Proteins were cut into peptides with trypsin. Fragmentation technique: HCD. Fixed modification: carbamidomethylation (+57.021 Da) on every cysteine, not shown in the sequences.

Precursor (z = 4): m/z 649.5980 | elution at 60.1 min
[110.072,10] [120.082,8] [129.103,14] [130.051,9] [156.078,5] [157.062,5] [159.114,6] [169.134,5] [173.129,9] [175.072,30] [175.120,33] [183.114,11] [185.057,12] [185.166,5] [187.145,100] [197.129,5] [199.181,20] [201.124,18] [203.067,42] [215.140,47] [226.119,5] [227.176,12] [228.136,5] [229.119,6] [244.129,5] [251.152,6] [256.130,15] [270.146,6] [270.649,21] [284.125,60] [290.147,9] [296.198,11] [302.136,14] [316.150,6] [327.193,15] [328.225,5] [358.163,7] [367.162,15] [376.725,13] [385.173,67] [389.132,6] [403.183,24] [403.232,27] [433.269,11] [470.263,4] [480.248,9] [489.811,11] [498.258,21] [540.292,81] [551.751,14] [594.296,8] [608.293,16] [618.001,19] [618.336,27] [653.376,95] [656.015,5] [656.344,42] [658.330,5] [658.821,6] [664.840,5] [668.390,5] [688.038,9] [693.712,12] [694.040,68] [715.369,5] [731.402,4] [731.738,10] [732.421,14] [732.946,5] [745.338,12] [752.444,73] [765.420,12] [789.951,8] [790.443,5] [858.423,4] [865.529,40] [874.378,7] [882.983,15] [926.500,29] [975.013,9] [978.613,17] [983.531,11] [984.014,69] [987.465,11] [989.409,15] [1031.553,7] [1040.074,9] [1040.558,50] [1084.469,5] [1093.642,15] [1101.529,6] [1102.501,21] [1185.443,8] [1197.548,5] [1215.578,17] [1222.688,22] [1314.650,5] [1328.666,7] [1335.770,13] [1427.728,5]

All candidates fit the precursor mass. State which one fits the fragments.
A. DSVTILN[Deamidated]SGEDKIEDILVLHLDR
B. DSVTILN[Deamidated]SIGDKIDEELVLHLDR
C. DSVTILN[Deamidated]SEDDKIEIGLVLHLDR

DSVTILN[Deamidated]SGEDKIEDILVLHLDR, choice A. Ion types: b and y; matched: 30 for A, 23 for B and 23 for C.

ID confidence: near certain, 99%
Interpreted peaks: y1 at 175.12, y2 at 290.15, y3 at 403.23, y4 at 540.29, y4++ at 270.65, y5 at 653.38, y5++ at 327.19, y6 at 752.44, y6++ at 376.73, y7 at 865.53, y7++ at 433.27, y8 at 978.61, y8++ at 489.81, y9 at 1093.64, y10 at 1222.69, y11 at 1335.77, y11++ at 668.39, y13++ at 789.95, y15++ at 882.98, y16++ at 926.50, y16+++ at 618.00, y17++ at 984.01, y17+++ at 656.34, y18++ at 1040.56, y18+++ at 694.04, y19+++ at 731.74, y20+++ at 765.42, b2 at 203.07, b3 at 302.14, b4 at 403.18, y17-H2O++ at 975.01, y18-H2O++ at 1031.55, b2-H2O at 185.06, b3-H2O at 284.13, b4-H2O at 385.17, b5-H2O at 498.26, a2 at 175.07, internal VT-CO at 173.13, internal VT-H2O at 183.11, internal TI-CO at 187.15, internal TI-H2O at 197.13, internal IL-CO at 199.18, internal VT at 201.12, internal TI at 215.14, internal IL at 227.18, internal LN[Deamidated] at 229.12, internal DK at 244.13, internal LH at 251.15, internal LN[Deamidated]S at 316.15, internal TIL at 328.23, internal IED at 358.16, internal N[Deamidated]SGE at 389.13, H immonium at 110.07, y16+++ M+1 at 618.34